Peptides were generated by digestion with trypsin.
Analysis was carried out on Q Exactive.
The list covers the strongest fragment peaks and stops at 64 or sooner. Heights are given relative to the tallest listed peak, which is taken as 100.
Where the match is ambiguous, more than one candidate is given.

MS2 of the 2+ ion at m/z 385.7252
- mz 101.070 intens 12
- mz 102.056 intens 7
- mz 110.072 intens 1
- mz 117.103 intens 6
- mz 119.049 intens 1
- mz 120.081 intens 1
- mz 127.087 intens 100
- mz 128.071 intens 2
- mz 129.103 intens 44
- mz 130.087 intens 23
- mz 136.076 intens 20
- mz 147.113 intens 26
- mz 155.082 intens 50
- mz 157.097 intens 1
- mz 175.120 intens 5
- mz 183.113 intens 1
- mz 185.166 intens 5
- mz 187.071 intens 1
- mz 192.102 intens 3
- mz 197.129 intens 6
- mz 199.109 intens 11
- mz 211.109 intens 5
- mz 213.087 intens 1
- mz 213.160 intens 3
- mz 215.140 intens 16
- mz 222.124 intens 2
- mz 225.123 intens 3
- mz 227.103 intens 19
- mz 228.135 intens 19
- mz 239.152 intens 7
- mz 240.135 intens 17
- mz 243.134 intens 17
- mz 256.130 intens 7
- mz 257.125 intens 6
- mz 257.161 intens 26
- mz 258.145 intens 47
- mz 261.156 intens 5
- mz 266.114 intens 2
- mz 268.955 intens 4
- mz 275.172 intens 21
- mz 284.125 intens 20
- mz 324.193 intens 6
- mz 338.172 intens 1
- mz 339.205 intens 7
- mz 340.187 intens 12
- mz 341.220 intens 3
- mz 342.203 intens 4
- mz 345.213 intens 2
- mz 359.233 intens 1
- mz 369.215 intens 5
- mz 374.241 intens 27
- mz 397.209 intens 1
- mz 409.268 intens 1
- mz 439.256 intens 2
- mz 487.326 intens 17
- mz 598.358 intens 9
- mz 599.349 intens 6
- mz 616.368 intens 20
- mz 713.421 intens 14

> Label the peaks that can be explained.
127.087 (a(2)), 155.082 (b(2)), 258.145 (y(2)-NH3), 129.103 (y(1)-H2O), 374.241 (y(3)), 257.161 (y(2)-H2O), 147.113 (y(1)), 130.087 (y(1)-NH3), 275.172 (y(2)), 616.368 (y(5)), 284.125 (b(3)), 227.103 (internal-PE), 228.135 (internal-VQ), 487.326 (y(4)), 243.134 (internal-EI), 215.140 (internal-EI-CO), 713.421 (y(6)), 101.070 (Q immonium), 340.187 (internal-PEI), 199.109 (internal-PE-CO), 598.358 (y(5)-H2O), 102.056 (E immonium), 256.130 (a(3)), 324.193 (internal-EIV-H2O), 185.166 (internal-IV-CO), 369.215 (a(4)), 342.203 (internal-EIV), 341.220 (internal-IVQ), 225.123 (internal-EI-H2O), 213.160 (internal-IV), 439.256 (internal-PEIV), 266.114 (b(3)-H2O), 397.209 (b(4))

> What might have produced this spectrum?
1. GPEIVQK - high